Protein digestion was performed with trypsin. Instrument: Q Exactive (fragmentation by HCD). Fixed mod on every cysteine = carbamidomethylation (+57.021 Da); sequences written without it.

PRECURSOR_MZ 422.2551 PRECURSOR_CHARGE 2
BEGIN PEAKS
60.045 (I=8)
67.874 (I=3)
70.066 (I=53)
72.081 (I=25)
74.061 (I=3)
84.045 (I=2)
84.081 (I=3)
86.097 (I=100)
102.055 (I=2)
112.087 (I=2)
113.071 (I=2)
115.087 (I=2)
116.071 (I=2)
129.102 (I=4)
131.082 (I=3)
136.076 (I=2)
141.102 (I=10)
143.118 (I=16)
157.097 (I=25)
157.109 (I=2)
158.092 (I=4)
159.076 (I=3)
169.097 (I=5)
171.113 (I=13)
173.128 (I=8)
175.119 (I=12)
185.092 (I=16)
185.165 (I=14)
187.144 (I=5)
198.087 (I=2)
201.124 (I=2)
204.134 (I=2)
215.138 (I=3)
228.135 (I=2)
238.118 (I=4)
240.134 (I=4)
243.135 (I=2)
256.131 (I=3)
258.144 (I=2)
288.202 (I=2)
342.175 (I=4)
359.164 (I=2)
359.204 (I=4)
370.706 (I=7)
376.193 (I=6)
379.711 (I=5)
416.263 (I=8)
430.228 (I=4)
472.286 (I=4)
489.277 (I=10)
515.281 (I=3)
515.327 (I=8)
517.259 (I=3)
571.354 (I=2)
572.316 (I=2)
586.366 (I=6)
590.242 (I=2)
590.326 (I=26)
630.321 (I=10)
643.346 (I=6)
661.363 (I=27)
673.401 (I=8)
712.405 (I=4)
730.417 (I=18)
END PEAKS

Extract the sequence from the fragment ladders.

Precursor: m/z 422.2551; charge: 2+; neutral mass: 842.496 Da.

For the y series, read from the C-terminus and start from water plus a proton (19.018):
y1 175.119: +156.101 = R
y2 288.202: +113.083 = L/I
y3 416.263: +128.061 = Q
y4 515.327: +99.064 = V
y5 586.366: +71.039 = A
y6 673.401: +87.035 = S
y7 730.417: +57.016 = G
The last y ion falls 113.09 short of MH+, which corresponds to L/I

For the b series, read from the N-terminus and start from a proton (1.007):
b2 171.113: +170.106 = a gap that fits A + V, or G + L/I (order open)
b3 258.144: +87.031 = S

So the match is LGSAVQIR, and its mass works out to 842.497 Da. The mass differences alone cannot distinguish L from I.

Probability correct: 99%
Assigned peaks: imm(S) at 60.045; imm(V) at 72.081; imm(Q-NH3) at 84.045; imm(L/I) at 86.097; imm(R-NH3) at 112.087; internal-SA-CO at 131.082; a2 at 143.118; y1-H2O at 157.109; y1-NH3 at 158.092; internal-SA at 159.076; b2 at 171.113; y1 at 175.119; internal-VQ at 228.135; b3-H2O at 240.134; b3 at 258.144; y2 at 288.202; y3 at 416.263; y4 at 515.327; y5 at 586.366; y6 at 673.401; y7-H2O at 712.405; y7 at 730.417